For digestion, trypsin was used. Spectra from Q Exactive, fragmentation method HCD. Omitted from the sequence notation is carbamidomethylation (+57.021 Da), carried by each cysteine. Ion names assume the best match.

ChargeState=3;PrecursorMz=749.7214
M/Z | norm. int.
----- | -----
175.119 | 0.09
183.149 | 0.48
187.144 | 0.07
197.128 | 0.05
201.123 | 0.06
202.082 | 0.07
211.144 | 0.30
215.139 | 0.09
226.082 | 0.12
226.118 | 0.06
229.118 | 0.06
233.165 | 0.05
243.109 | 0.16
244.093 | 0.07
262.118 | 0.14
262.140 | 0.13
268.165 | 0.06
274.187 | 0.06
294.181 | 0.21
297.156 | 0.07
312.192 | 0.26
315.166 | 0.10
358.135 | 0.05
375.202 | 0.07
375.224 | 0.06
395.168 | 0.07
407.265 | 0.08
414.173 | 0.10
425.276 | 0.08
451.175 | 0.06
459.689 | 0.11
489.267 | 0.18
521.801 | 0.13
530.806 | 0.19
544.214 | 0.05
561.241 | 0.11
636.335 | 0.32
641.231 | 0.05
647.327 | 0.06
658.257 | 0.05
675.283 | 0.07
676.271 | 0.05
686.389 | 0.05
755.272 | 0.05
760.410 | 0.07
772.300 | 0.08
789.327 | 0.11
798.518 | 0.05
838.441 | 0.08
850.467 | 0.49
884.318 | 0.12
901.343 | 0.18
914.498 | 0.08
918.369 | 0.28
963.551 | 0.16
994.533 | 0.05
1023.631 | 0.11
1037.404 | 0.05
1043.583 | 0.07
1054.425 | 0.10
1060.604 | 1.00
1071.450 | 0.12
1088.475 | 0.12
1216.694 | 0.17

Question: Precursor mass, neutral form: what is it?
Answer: Applying (m/z − 1.00728) × 3 yields 2246.142 Da.

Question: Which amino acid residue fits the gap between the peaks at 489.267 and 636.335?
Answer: It works out to 147.068, which fits phenylalanine (F) (residue mass 147.068).

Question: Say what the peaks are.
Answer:
int PL-CO: 183.15
int LT-CO: 187.14
int VP: 197.13
int LD-CO: 201.12
int PL: 211.14
int LT: 215.14
b2-NH3: 226.08
int LD: 229.12
b2: 243.11
int NE: 244.09
int NF: 262.12
y2: 262.14
int PLT-H2O: 294.18
int PLT: 312.19
int NNE: 358.14
int IFN: 375.20
y3: 375.22
b4: 414.17
int PLTI: 425.28
y4: 489.27
y9-H2O^2: 521.80
y9^2: 530.81
b5-NH3: 544.21
b5: 561.24
y5: 636.34
b6-NH3: 658.26
b6: 675.28
int PLTIFN: 686.39
b7-NH3: 772.30
b7: 789.33
y7: 850.47
b8-NH3: 901.34
b8: 918.37
y8: 963.55
y9-NH3: 1043.58
y9: 1060.60
b10-NH3: 1071.45
b10: 1088.48
y11: 1216.69

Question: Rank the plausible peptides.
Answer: NQGNFNNEIGVPLTIFNLDK - 99%

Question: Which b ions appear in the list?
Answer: b2, b4, b5, b6, b7, b8 and b10.

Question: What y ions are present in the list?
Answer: y2, y3, y4, y5, y7, y8, y9 and y11.